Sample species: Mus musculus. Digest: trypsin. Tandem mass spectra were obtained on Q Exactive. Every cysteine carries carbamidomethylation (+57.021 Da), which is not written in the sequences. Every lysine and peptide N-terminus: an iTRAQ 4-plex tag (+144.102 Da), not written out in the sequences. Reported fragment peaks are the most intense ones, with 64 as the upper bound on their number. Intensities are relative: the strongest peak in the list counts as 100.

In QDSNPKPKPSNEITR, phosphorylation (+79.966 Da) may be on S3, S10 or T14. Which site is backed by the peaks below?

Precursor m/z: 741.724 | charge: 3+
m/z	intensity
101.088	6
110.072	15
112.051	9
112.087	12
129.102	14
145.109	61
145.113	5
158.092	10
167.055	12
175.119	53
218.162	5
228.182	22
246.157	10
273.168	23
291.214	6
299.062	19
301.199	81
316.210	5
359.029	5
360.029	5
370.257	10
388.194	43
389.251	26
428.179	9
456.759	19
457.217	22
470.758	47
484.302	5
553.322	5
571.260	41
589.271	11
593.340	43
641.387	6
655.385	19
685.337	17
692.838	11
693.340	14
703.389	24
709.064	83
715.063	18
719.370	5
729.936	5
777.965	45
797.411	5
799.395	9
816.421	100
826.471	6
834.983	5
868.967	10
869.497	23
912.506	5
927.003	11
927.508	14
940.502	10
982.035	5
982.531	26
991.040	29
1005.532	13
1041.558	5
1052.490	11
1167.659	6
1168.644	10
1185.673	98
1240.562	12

The residue carrying it is S3: QDS(+79.97)NPKPKPSNEITR. S3 accounts for y11²⁺ at 777.965, y7 at 816.421 and y9 at 1185.673, which S10 cannot do. For y11²⁺ at 777.965, y7 at 816.421 and y9 at 1185.673, S3 gives a match and placement on T14 gives none.

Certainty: secure, 99%
Explained peaks:
816.421 y7
1185.673 y9
709.064 parent-H3PO4³⁺
145.109 cleaved tag
175.119 y1
470.758 b6-H3PO4²⁺
777.965 y11²⁺
388.194 b2
593.340 y9²⁺
571.260 b4-H3PO4
389.251 y3
869.497 y13-H3PO4²⁺
273.168 b1
457.217 b3-H3PO4
655.385 b8-H3PO4²⁺
927.508 y14-H3PO4²⁺ iso1
112.087 immonium R-NH3
927.003 y14-H3PO4²⁺
940.502 b6-H3PO4
370.257 PK internal
868.967 b12-H3PO4²⁺
1168.644 y9-NH3
158.092 y1-NH3
799.395 y7-NH3
428.179 PSNE internal
826.471 y12-NH3²⁺
1167.659 y9-H2O
834.983 y12²⁺
719.370 y6
484.302 NPK internal